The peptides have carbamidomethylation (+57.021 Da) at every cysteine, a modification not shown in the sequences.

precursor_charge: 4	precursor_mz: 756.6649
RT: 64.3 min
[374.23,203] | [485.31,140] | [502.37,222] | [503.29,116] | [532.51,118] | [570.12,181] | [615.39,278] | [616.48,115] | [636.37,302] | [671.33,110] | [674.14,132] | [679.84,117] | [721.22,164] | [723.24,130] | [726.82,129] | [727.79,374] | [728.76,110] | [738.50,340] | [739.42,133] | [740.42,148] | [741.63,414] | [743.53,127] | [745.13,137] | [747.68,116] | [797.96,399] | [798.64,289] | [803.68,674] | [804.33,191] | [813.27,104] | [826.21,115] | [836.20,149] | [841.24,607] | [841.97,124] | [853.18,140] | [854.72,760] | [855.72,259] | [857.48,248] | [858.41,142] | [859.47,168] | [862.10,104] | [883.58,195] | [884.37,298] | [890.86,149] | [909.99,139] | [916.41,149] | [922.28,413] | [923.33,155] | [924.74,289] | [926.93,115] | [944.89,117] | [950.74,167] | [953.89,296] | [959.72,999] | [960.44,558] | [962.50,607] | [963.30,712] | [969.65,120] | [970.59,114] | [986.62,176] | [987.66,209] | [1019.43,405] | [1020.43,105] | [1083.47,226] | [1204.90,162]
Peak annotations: 374.23 = y3, 502.37 = y4, 615.39 = y5, 743.53 = y6, 987.66 = y8, 836.20 = y14^2+, 741.63 = b15^2+, 797.96 = b16^2+, 854.72 = b17^2+, 962.50 = b19^2+, 1019.43 = b20^2+, 616.48 = y5 isotope
Peptide: LAGGKLVLSKEGAEQIISEIQ(+0.98)N(+0.98)QLQNLK 25%; alternatively LAGGKLVLSKEGAEQIISEIQNQ(+0.98)LQ(+0.98)NLK 15%; alternatively LAGGKLVLSKEGAEQIISEIQNQ(+0.98)LQNLK as its M+1 isotope 10%; alternatively LAGGKLVLSKEGAEQIISEIQ(+0.98)NQ(+0.98)LQNLK 10%; alternatively something else 40%

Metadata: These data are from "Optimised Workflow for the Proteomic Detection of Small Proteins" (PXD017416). Organism of origin: Bacillus subtilis subsp. subtilis str. 168. Sample details: strain: 168 trp+; material: cells (intracellular proteins); extract: Arg-C digest; method: LTQ Orbitrap Elite, CID. Method used for fragmentation: CID. The fragment scans are low resolution (about ±0.5 m/z).